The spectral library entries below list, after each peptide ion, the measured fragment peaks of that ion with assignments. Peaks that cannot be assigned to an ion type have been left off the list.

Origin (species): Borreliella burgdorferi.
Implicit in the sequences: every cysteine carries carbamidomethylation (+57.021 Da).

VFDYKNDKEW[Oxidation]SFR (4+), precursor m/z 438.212
102.055;0.09(immonium E) 120.081;1.00(immonium F) 136.076;0.46(immonium Y) 158.092;0.08(y1-NH3)
175.119;0.19(y1) 219.149;0.12(a2) 297.145;0.09(y4-H2O^2) 322.188;0.12(y2)
358.172;0.06(KND internal) 409.220;0.39(y3) 521.236;0.06(DYKN internal) 540.745;0.06(y8-NH3^2)
549.255;0.16(y8^2) 593.283;0.09(y4-H2O) 604.792;0.06(y9-NH3^2) 611.294;0.32(y4)
613.302;0.22(y9^2) 694.834;0.24(y10^2) 740.338;0.27(y5) 743.343;0.06(y11-H2O^2)
752.348;0.16(y11^2) 868.433;0.11(y6) 983.460;0.10(y7) 1097.503;0.23(y8)
Chance of being right: 99%

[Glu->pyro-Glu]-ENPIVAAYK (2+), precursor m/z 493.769
84.045;0.17(a1) 84.081;0.14(immonium K-NH3) 86.097;0.25(immonium L/I) 87.056;0.02(immonium N)
102.055;0.04(immonium E) 129.103;0.32(y1-H2O) 130.087;0.19(y1-NH3) 136.076;0.26(immonium Y)
147.113;0.38(y1) 171.113;0.06(VA internal) 183.150;0.68(PI-CO internal) 198.088;0.03(a2)
209.056;0.25(b2-NH3) 211.145;0.20(PI internal) 226.083;0.11(b2) 242.151;0.15(VAA internal)
284.198;0.04(IVA internal) 292.167;0.07(y2-H2O) 295.141;0.12(a3) 306.110;0.04(b3-NH3)
306.146;0.02(AAY internal) 310.177;0.44(y2) 310.213;0.09(PIV internal) 323.136;0.33(b3)
355.235;0.04(IVAA internal) 381.213;0.16(y3) 381.233;0.31(y7^2) 405.215;0.05(VAAY internal)
408.225;0.26(a4) 419.194;0.05(b4-NH3) 436.220;0.20(b4) 452.252;0.69(y4)
452.288;0.12(PIVAA internal) 518.261;0.02(b5-NH3) 535.289;0.04(b5) 551.321;1.00(y5)
615.351;0.03(PIVAAY internal) 664.405;0.40(y6) 761.457;0.32(y7)
Chance of being right: 99%